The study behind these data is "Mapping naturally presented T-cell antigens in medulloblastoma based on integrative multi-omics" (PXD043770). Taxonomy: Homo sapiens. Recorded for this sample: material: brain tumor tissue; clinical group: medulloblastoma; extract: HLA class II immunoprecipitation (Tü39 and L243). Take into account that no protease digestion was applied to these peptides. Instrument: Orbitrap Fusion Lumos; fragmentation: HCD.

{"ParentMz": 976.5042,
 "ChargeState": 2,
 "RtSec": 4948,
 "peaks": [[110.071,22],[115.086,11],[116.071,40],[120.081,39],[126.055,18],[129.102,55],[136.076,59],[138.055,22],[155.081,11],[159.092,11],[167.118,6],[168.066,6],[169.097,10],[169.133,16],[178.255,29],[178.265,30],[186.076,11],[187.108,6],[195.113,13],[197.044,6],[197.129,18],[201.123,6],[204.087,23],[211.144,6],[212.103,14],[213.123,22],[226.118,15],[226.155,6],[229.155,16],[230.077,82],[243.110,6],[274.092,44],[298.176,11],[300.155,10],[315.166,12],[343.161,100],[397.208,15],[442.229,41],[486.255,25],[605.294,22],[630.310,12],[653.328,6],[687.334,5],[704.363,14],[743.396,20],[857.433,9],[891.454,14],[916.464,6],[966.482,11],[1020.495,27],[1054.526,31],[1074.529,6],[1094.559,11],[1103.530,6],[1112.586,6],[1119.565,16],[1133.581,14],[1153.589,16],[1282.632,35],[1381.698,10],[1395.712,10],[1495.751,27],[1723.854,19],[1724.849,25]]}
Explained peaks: 116.071 -> y1; 136.076 -> immonium Y; 211.144 -> y2-H2O; 229.155 -> y2; 230.077 -> b2; 315.166 -> a3; 343.161 -> b3; 442.229 -> b4; 605.294 -> b5; 687.334 -> b6-NH3; 704.363 -> b6; 1094.559 -> b9; 1495.751 -> b13; 1723.854 -> b15; 1724.849 -> b15 M+1
Plausible peptides: {"DNLVYVYNLGTKDVEIP": "99%"}
Modifications: none
Chemical formula: C89H138N20O29
Monoisotopic mass: 1950.9939 Da
Cleavages seen: 9 of 16
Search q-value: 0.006
Precursor neutral mass: 1950.994 Da